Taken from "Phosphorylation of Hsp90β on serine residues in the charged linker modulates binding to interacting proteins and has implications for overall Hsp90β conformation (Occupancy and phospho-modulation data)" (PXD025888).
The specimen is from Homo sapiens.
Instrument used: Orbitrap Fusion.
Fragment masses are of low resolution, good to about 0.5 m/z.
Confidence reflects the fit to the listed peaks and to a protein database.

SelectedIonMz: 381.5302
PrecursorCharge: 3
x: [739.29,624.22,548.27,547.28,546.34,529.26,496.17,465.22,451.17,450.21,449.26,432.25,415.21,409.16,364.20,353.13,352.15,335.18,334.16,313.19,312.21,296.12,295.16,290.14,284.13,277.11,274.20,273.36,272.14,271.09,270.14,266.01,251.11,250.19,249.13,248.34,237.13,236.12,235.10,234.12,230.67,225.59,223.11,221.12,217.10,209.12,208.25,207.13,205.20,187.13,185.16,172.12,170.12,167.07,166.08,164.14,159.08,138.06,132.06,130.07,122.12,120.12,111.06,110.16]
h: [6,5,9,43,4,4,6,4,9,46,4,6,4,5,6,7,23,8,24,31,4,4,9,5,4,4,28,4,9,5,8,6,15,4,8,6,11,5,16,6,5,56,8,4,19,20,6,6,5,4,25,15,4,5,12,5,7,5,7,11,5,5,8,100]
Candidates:
1) MLHVDPHQR(+10) [0.95]
Modified residues: a heavy SILAC label on R9; Calculated mass: 1141.5690 Da; Error: -0.2 ppm; Matched intensity: 50%; Residues whose order the peaks leave open: M1-D5
Annotated peaks: y1 (185.16), y2 (313.19), y3 (450.21), y3++ (225.59), y4 (547.28), y4++ (274.20), y2-H2O (295.16), b3-H2O (364.20), a2 (217.10), immonium H (110.16), y3 isotope (451.17), y4 isotope (548.27)